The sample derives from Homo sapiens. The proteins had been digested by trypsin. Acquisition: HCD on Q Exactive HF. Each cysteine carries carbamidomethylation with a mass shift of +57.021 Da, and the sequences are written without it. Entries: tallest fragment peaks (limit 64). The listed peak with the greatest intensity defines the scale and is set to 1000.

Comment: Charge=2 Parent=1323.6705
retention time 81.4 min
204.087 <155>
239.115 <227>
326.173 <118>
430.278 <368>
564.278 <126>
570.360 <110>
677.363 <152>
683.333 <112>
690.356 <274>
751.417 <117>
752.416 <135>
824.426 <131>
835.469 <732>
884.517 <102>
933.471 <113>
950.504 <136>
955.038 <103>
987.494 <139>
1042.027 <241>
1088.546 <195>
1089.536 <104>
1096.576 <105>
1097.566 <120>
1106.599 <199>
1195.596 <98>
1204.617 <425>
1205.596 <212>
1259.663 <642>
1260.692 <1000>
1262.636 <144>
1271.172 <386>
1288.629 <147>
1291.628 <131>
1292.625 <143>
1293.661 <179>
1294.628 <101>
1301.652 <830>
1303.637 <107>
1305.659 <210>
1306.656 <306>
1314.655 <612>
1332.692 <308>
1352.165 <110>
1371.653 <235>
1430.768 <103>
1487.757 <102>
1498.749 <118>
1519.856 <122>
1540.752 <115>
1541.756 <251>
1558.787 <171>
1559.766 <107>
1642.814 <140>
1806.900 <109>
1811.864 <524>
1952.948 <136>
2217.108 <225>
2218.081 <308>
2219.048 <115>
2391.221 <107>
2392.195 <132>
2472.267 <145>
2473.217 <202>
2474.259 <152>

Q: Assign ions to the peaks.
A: [(430.278, "y4"), (835.469, "y7"), (950.504, "y8"), (1106.599, "y9"), (1332.692, "y11"), (1558.787, "y13"), (1042.027, "y17++"), (1204.617, "y20++"), (239.115, "b2"), (564.278, "b5"), (677.363, "b6"), (824.426, "b7"), (987.494, "b8"), (1088.546, "b9"), (1540.752, "b13"), (1811.864, "b15"), (933.471, "y8-NH3"), (1541.756, "y13-NH3"), (1642.814, "y14-NH3"), (1952.948, "y16-NH3"), (1195.596, "y20-H2O++"), (326.173, "internal-PVE")]

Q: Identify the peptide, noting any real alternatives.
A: THPVEIFYTPEPERDYLEAAIR
Match probability: 99%

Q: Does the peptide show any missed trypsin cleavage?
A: missed=1; after R14.

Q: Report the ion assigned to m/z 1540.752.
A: m/z 1540.752 is labelled b13, which refers to the first 13 residues (THPVEIFYTPEPE), charge 1+.